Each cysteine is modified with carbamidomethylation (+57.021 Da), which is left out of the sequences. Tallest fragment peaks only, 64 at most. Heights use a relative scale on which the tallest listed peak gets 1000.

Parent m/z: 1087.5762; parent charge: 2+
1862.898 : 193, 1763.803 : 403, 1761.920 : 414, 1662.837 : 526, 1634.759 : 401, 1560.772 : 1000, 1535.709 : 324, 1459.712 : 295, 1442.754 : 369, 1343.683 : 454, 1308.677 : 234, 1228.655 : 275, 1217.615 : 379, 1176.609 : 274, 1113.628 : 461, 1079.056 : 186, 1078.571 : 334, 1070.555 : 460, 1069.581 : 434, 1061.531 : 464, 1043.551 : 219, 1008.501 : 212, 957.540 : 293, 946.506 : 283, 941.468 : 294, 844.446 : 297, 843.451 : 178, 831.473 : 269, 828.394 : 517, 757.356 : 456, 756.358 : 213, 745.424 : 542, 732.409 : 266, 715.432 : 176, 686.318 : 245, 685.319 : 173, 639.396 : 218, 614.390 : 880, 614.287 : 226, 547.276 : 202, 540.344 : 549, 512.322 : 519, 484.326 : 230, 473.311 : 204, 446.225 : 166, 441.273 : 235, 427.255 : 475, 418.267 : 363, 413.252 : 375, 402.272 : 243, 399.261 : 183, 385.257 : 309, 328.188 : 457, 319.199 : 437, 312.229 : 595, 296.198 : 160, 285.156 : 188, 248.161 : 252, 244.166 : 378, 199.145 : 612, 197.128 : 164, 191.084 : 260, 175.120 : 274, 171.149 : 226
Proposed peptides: {"KGQVVGYVDDGVGGQTPVVATK": 0.99}
Elemental formula: C95H156N26O32
Precursor mass error: -0.0 ppm
Share of listed intensity explained: 51%
Bonds covered: 12 of 21
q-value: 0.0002
Source protein: D-alanyl-D-alanine carboxypeptidase DacF (dacF, A0ABY3Z4N3)
Taxon: Streptomyces rimosus
Order not fixed by the main ion series: K1-V4, G6-Y7, G11-V12, G13-Q15, P17-V18, T21-K22
Ions assigned: b16 (1560.772), y6 (614.390), int(VV) (199.145), y17 (1662.837), b5 (512.322), b10 (1061.531), y12 (1113.628), y14 (1343.683), y3 (319.199), y18 (1761.920), b12 (1217.615), b4 (413.252), y15 (1442.754), y4 (418.267), prec-18^2 (1078.571), a4 (385.257), b15 (1459.712), y10 (957.540), b9 (946.506), y13 (1228.655), b8 (831.473), b7 (732.409), y2 (248.161), a5 (484.326), int(VV-28) (171.149), int(GQV) (285.156), prec-17^2 (1079.056), y7 (715.432), int(PV) (197.128), int(PVV) (296.198)

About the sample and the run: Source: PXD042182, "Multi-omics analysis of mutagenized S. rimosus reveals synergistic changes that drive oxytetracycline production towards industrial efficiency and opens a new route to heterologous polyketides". The sample originates from Streptomyces rimosus subsp. rimosus. The sample: material: cells. The enzyme used for digestion was trypsin. Tandem mass spectra were obtained on Q Exactive HF. Fragment m/z values are singly charged equivalents where a charge could be assigned, and as recorded otherwise.